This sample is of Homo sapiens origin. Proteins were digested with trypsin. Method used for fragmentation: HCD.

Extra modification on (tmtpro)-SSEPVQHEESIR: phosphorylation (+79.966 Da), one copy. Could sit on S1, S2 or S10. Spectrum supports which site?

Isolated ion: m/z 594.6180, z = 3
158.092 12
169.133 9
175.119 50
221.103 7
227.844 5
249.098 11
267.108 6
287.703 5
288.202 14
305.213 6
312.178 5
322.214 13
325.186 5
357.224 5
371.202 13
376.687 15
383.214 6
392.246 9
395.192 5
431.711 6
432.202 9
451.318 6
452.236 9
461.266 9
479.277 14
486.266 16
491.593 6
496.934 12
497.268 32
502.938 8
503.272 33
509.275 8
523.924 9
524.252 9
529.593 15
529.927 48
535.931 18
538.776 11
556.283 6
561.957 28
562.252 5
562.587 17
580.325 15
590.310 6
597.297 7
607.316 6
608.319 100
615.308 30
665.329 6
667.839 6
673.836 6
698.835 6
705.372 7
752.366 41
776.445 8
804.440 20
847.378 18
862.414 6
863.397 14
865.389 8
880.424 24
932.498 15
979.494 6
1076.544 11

Compatible with b3 at 608.319, b5 at 804.440 and b6 at 932.498: S10. Not compatible: S2. Take b3 at 608.319, b5 at 804.440 and b6 at 932.498: this evidence fits S10 and not S1. The site of modification is S10; the peptide is (tmtpro)-SSEPVQHEES(ph)IR.

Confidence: confident, 99%
Assigned peaks: y1 at 175.12, y2 at 288.20, b1 at 392.25, b2 at 479.28, b3 at 608.32, b4 at 705.37, b5 at 804.44, b6 at 932.50, y1-NH3 at 158.09, y3-H3PO4 at 357.22, y4-H3PO4 at 486.27, y5-H3PO4 at 615.31, y6-H3PO4 at 752.37, y6-H3PO4(2+) at 376.69, y7-H3PO4 at 880.42, y8-H3PO4 at 979.49, y9-H3PO4 at 1076.54, y9-H3PO4(2+) at 538.78, b2-H2O at 461.27, b3-H2O at 590.31, b10-H3PO4(2+) at 698.84, a3 at 580.33, a5 at 776.45, p-H3PO4(3+) at 561.96, HE-H2O internal at 249.10, HE internal at 267.11, PVQ internal at 325.19, tag ion at 305.21